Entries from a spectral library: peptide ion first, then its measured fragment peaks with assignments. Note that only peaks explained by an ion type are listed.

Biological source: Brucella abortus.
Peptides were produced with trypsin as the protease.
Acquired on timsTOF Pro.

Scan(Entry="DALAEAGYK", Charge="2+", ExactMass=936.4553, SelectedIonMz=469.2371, data=[(329.1472, 5.7, "int(AEAG)"), (367.1979, 23.4, "y3"), (420.2238, 4.6, "y4-18"), (438.2375, 29.8, "y4"), (567.2770, 67.2, "y5"), (638.3134, 94.1, "y6"), (751.3987, 100.0, "y7")])
ID confidence: 99%

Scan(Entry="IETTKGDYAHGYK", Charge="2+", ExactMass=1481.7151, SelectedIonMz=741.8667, data=[(243.1305, 3.0, "b2"), (427.2125, 1.1, "b4-18"), (504.2568, 3.7, "y4"), (570.2767, 1.3, "y10^2+"), (587.2865, 2.2, "b11^2+"), (620.8077, 3.7, "y11^2+"), (685.3220, 2.9, "y12^2+"), (732.8652, 5.9, "prec-18^2+"), (738.3595, 2.2, "y6"), (745.3749, 1.5, "b7"), (853.3872, 1.3, "y7"), (910.4074, 9.1, "y8"), (1038.5114, 3.9, "y9"), (1240.5911, 1.2, "y11"), (1482.7268, 100.0, "prec")])
ID confidence: 99%

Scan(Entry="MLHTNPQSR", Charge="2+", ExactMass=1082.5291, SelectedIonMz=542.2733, data=[(382.1920, 14.2, "b3"), (467.7524, 4.3, "y8-18^2+"), (483.2353, 3.8, "b4"), (487.2663, 17.3, "y4"), (533.2670, 9.8, "prec-18^2+"), (579.2714, 6.0, "b5-18"), (597.2831, 2.0, "b5"), (601.3048, 33.6, "y5"), (685.3265, 2.3, "y6-17"), (702.3551, 39.5, "y6"), (821.4021, 44.8, "y7-18"), (839.4131, 76.1, "y7"), (952.4988, 11.1, "y8"), (1083.5396, 100.0, "prec")])
ID confidence: 99%

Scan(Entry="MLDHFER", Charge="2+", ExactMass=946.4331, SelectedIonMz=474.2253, data=[(245.1306, 11.0, "b2"), (343.1571, 43.1, "y5-18^2+"), (352.1592, 35.0, "y5^2+"), (399.6956, 15.6, "y6-18^2+"), (434.2025, 9.0, "y3-17"), (451.2296, 100.0, "y3"), (571.2640, 15.6, "y4-17"), (588.2874, 56.4, "y4"), (685.3092, 8.1, "y5-18"), (686.2920, 13.6, "y5-17"), (703.3176, 74.6, "y5"), (798.3900, 11.3, "y6-18"), (816.4014, 58.7, "y6")])
ID confidence: 98%